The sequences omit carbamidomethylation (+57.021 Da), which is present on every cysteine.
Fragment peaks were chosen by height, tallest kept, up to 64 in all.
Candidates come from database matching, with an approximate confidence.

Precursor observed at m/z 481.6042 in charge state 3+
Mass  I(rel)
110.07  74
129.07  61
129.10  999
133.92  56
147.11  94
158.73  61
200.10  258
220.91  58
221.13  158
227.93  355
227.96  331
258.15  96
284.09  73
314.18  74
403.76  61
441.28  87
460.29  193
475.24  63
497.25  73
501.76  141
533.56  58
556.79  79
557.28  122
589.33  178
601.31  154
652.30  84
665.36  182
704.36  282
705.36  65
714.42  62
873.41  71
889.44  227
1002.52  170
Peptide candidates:
#1 LKAQLGQDEGKQK (0.99)
Order not shown by the fragments: A3-Q4, G6-Q7, G10-Q12
Peak identities: y_1-H2O at 129.10, y_6 at 704.36, y_8 at 889.44, y_4 at 460.29, y_12++ at 665.36, y_5 at 589.33, y_9 at 1002.52, y_11++ at 601.31, y_9++ at 501.76, y_10-NH3++ at 557.28, y_2-NH3 at 258.15, y_1 at 147.11, b_4 at 441.28, y_10-H2O++ at 556.79, int(GKQ) at 314.18

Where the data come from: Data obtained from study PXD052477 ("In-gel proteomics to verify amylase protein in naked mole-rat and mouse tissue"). Organisms in this study: Mus musculus and Heterocephalus glaber. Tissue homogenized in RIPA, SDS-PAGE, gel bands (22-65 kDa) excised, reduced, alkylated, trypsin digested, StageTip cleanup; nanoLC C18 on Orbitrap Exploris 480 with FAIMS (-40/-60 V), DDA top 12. Sample details: extract: in-gel tryptic digest. For digestion, trypsin was used. MS/MS on Orbitrap Exploris 480, fragmentation by HCD.